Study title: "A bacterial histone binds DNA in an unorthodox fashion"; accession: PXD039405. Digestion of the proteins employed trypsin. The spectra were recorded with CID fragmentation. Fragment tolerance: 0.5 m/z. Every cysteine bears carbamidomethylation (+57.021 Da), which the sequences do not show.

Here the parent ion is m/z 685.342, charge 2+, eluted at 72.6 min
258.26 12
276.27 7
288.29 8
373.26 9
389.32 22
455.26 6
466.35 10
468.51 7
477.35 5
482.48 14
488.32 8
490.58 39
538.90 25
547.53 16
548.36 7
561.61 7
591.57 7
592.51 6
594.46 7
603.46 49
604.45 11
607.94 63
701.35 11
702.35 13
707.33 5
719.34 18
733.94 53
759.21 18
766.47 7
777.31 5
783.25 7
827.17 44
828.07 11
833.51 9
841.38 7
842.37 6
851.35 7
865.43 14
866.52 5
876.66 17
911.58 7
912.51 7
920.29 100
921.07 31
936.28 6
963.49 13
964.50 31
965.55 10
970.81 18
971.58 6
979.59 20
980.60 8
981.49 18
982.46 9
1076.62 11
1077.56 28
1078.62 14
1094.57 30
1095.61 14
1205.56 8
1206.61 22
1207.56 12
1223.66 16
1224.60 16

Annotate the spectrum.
[(389.32, "y3+"), (488.32, "y4+"), (766.47, "y6+"), (979.59, "y8+"), (490.58, "y8++"), (1094.57, "y9+"), (719.34, "b6+"), (981.49, "b8+"), (1223.66, "b10+"), (1224.60, "y10-NH3+"), (373.26, "b3-H2O+"), (701.35, "b6-H2O+"), (702.35, "b6-NH3+"), (865.43, "b7-NH3+"), (963.49, "b8-H2O+"), (964.50, "b8-NH3+"), (1205.56, "b10-H2O+"), (1206.61, "b10-NH3+"), (258.26, "b2-H2O+ or y2-H2O+"), (1076.62, "y9-H2O+ or b9-H2O+"), (1077.56, "b9-NH3+ or y9-NH3+"), (866.52, "b7-NH3+ isotope"), (965.55, "b8-NH3+ isotope"), (980.60, "y8+ isotope"), (982.46, "b8+ isotope"), (1095.61, "y9+ isotope"), (1207.56, "b10-NH3+ isotope")]

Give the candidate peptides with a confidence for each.
QFDGRDYVLEK (very strong)